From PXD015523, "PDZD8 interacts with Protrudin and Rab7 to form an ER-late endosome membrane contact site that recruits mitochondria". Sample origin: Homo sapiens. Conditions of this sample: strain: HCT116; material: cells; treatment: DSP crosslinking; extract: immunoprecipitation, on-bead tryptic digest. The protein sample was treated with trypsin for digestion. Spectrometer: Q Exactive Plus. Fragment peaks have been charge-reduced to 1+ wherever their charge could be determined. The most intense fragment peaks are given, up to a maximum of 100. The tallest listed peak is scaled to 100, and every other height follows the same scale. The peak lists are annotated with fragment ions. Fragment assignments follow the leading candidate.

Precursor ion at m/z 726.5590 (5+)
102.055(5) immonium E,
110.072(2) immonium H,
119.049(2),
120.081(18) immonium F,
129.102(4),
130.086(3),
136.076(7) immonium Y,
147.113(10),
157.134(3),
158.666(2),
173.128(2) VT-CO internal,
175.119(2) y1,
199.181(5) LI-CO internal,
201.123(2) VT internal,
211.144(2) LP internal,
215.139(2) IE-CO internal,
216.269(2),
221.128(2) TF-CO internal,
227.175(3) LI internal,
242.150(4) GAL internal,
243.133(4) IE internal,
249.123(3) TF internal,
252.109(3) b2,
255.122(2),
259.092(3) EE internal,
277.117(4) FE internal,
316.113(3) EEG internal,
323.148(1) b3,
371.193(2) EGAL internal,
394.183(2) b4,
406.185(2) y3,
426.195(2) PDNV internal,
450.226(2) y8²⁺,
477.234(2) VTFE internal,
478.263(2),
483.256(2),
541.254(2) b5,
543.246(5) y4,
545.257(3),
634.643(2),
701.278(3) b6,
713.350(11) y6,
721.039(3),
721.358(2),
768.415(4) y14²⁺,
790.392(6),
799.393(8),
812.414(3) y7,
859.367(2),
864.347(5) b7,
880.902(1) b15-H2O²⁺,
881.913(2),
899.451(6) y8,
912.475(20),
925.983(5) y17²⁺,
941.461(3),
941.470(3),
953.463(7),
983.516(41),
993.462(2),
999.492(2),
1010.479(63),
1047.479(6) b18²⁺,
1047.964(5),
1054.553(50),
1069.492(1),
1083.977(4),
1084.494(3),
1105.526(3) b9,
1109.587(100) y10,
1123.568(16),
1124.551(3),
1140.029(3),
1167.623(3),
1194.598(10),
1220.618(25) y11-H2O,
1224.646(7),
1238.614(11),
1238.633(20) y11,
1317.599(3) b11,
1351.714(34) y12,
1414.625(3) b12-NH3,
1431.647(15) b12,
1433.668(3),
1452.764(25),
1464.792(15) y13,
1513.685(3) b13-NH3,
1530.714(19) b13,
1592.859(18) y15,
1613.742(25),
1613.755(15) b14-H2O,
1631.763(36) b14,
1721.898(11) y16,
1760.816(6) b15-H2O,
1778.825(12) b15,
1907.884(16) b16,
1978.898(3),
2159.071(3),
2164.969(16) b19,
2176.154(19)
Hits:
1. HNAAFC[Carbamidomethyl]YKLPDNVTFEEGALIEPLSVGIHAC[Carbamidomethyl]R 99%
Molecular formula: C161H246N44O48S2
Theoretical neutral mass: 3627.7603 Da
Share of listed intensity explained: 56%
Cleavages seen: 25 of 31
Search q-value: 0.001
From protein: Sorbitol dehydrogenase (SORD, Q00796)